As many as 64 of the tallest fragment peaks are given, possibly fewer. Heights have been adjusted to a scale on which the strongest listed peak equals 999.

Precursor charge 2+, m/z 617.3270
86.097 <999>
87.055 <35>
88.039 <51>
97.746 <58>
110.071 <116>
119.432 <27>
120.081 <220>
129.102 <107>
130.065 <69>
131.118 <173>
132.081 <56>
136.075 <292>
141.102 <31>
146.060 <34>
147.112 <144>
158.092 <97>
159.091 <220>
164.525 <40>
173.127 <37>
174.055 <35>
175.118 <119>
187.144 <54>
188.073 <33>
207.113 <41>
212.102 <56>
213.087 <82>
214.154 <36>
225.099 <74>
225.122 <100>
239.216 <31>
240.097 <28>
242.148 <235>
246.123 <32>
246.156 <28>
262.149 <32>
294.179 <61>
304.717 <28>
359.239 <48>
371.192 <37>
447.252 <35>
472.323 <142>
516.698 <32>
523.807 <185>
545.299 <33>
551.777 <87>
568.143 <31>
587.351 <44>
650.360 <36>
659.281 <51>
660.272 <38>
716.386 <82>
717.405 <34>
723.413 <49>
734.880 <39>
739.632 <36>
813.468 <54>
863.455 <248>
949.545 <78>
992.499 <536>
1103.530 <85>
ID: LQEFEDLIAR (confidence 99%)
Explained intensity: 55% | Bonds covered: 8 of 9 | Protein's organism: Flavobacterium johnsoniae | Precursor neutral mass: 1232.639 Da
Fragment ions:
- immonium L/I, 86.097
- immonium D, 88.039
- immonium F, 120.081
- y(1)-17, 158.092
- y(1), 175.118
- a(2), 214.154
- b(2)-17, 225.122
- b(2), 242.148
- y(2), 246.156
- y(5)^2+, 294.179
- y(3), 359.239
- b(3), 371.192
- y(4), 472.323
- y(9)-18^2+, 551.777
- y(5), 587.351
- y(6), 716.386
- y(7), 863.455
- y(8), 992.499
- y(9)-17, 1103.530

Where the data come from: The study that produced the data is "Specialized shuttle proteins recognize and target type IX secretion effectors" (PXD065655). The sample comes from Flavobacterium johnsoniae. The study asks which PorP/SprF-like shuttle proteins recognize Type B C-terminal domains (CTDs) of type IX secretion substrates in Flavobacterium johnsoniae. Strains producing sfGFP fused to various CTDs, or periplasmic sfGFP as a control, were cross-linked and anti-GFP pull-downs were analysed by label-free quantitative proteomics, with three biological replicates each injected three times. The proteins underwent trypsin digestion. Instrument = Q Exactive Plus. These are deconvoluted peaks, so an ion of higher charge, the precursor included, can appear at its 1+ m/z.